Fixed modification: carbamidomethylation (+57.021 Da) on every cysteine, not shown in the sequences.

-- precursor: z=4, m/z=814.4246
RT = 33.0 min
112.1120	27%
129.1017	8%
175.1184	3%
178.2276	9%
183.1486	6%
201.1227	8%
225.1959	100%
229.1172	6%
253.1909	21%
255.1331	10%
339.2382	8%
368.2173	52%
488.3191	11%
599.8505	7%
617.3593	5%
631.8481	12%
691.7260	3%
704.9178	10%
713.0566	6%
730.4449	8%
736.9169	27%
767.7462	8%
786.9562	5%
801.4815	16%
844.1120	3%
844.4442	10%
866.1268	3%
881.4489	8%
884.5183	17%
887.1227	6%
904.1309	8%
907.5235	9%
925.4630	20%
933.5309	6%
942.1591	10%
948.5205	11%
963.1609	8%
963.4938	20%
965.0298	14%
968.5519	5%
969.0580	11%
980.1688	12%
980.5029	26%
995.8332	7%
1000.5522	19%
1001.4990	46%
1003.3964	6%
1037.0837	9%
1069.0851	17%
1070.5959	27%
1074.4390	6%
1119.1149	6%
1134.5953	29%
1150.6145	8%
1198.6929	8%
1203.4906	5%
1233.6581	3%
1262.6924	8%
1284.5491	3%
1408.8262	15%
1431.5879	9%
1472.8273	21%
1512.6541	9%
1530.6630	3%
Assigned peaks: 175.1184 (y1+ +R); 488.3191 (y4+ +SIL); 617.3593 (y5+ +E); 730.4449 (y6+ +L); 801.4815 (y7+ +A); 948.5205 (y8+ +M(+15.99)); 1134.5953 (y9+ +W); 1262.6924 (y10+ +K); 631.8481 (y10++); 1472.8273 (y12+ +PI); 736.9169 (y12++); 907.5235 (y16++); 965.0298 (y17++ +D); 1000.5522 (y18++ +A); 1069.0851 (y19++ +H); 713.0566 (y19+++); 1150.6145 (y20++ +Y); 844.1120 (y22+++ +TE); 887.1227 (y23+++ +E); 925.4630 (y24+++ +D); 963.1609 (y25+++ +I); 1001.4990 (y26+++ +D); 253.1909 (b2+ +(+26.02)-LL); 368.2173 (b3+ +D); 884.5183 (y8-CH4SO+); 1070.5959 (y9-CH4SO+); 1198.6929 (y10-CH4SO+); 599.8505 (y10-CH4SO++); 1408.8262 (y12-CH4SO+); 704.9178 (y12-CH4SO++); 968.5519 (y18-CH4SO++); 1037.0837 (y19-CH4SO++); 112.1120 (a1+); 225.1959 (a2+); 201.1227 (internal SI); 229.1172 (internal LD); 339.2382 (internal PIK); 963.4938 (y25+++ 13C); 969.0580 (y18-CH4SO++ 13C)
Putative IDs:
  (+26.02)-LLDIDETEYHADGGKVPIKWM(+15.99)ALESILR - moderate
Precursor neutral mass: 3253.669 Da

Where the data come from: The biological source of the sample is Homo sapiens. Sample details: material: ErbB2 immunoprecipitate, gel band. Digestion: trypsin. For these measurements the instrument was Orbitrap Fusion and fragmentation was done by HCD.